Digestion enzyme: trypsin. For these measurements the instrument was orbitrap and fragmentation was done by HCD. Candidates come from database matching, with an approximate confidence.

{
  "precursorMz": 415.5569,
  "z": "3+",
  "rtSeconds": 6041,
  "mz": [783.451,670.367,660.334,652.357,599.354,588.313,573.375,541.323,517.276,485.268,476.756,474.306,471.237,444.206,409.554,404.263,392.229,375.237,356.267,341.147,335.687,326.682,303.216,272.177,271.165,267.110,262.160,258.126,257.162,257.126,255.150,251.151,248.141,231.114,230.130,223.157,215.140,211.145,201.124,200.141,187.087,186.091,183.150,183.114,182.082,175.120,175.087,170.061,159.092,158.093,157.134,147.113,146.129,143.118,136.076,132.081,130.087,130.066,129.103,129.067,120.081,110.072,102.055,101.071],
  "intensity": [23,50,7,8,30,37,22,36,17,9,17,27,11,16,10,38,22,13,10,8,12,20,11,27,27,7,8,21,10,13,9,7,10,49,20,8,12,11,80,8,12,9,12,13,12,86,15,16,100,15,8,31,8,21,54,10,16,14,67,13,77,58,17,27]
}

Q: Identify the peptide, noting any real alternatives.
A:
#1 QFWIEHTKR, probability 99%

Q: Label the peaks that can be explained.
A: 159.092 (immonium W) | 175.120 (y1) | 120.081 (immonium F) | 110.072 (immonium H) | 670.367 (y5) | 404.263 (y3) | 541.323 (y4) | 271.165 (y4++) | 101.071 (a1) | 783.451 (y6) | 392.229 (y6++) | 258.126 (b2-H2O) | 326.682 (y5-H2O++) | 476.756 (y7-NH3++) | 102.055 (immonium E) | 444.206 (b3-H2O) | 158.093 (y1-NH3) | 335.687 (y5++) | 303.216 (y2) | 248.141 (a2) | 409.554 (parent-H2O+++) | 485.268 (y7++) | 262.160 (y4-H2O++) | 652.357 (y5-H2O) | 267.110 (int. EH)

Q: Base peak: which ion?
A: Assignment for m/z 159.092: immonium W, i.e. the immonium ion of tryptophan.

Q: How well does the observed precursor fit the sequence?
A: Calculation gives m/z 415.5560, hence an error of +2.1 ppm.

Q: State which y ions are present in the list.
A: y1, y2, y3, y4, y5, y6 and y7.